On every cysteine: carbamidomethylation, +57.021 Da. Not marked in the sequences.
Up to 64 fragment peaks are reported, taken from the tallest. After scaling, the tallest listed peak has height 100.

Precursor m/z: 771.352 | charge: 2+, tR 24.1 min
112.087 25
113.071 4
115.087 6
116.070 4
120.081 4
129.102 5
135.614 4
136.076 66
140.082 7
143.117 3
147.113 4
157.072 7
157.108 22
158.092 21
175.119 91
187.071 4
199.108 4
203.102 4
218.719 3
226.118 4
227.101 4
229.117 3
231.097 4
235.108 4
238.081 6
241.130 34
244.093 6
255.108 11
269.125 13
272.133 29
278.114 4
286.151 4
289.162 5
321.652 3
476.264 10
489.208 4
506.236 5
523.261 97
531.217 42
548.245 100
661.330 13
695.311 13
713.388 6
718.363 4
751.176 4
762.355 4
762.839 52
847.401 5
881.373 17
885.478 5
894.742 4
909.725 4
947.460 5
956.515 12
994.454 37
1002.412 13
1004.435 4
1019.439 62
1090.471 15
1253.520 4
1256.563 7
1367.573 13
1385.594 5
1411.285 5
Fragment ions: 112.087 Imm-R-17, 120.081 Imm-F, 136.076 Imm-Y, 157.108 y1-18, 158.092 y1-17, 175.119 y1, 187.071 internal-GE, 229.117 internal-DL, 235.108 internal-AY, 244.093 internal-GEG, 269.125 b2-17, 272.133 y2-17, 278.114 internal-YN, 286.151 b2, 289.162 y2, 506.236 y4-17, 523.261 y4, 531.217 b4-17, 548.245 b4, 661.330 b5, 695.311 y6, 762.355 parent-18^2, 762.839 parent-17^2, 847.401 b7, 881.373 y8, 994.454 y9, 1002.412 b9-17, 1019.439 b9, 1090.471 b10, 1256.563 y11, 1367.573 b12, 1385.594 y12
Assignment: REFDLGEGDAYNR
Estimated confidence: tentative, 50%
Other contenders: REFDIGEGDAYNR (tentative, 50%)
Leucine and isoleucine cannot be told apart here.
Neutral mass: 1540.689 Da

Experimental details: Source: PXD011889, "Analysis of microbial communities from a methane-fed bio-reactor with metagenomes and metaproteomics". Recorded for this sample: organism: bioreactor microbial community (Methylocystis, Pseudoxanthomonas, Meiothermus); treatment: methane with selenate as electron acceptor. Enzymatic digestion was performed using trypsin. Instrument: Q Exactive Plus; fragmentation: HCD.